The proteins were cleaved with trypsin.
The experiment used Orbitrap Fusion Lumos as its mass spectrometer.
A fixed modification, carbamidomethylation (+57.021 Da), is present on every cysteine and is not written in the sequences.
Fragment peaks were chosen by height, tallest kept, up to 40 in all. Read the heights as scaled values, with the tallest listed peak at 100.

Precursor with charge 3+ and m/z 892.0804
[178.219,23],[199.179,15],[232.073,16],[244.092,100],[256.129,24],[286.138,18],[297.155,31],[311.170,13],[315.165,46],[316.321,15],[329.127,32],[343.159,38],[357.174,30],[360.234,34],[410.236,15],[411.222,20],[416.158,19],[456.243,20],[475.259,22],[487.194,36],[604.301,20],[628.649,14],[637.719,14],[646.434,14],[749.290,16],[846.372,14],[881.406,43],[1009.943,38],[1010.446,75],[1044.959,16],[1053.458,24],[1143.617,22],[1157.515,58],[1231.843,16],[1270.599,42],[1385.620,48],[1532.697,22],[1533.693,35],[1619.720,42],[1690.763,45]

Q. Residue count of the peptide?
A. It has 24 residues.

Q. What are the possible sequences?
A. GDAVLLSPACASFDLFENYEDRGK
Conf.: near certain, 99%
Competing matches: none close

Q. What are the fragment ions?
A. 232.073 (int. AC), 244.092 (b3), 256.129 (int. SPA), 286.138 (int. DAV), 315.165 (a4), 329.127 (int. PAC), 343.159 (b4), 360.234 (y3), 416.158 (int. SPAC), 456.243 (b5), 475.259 (y4), 487.194 (int. PACAS), 604.301 (y5), 881.406 (y7), 1009.943 (y17²⁺), 1010.446 (y8), 1053.458 (y18²⁺), 1157.515 (y9), 1270.599 (y10), 1385.620 (y11), 1532.697 (y12), 1533.693 (y12 13C), 1619.720 (y13), 1690.763 (y14)

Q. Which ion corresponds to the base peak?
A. m/z 244.092 = b3; the first 3 residues (GDA), charge 1+.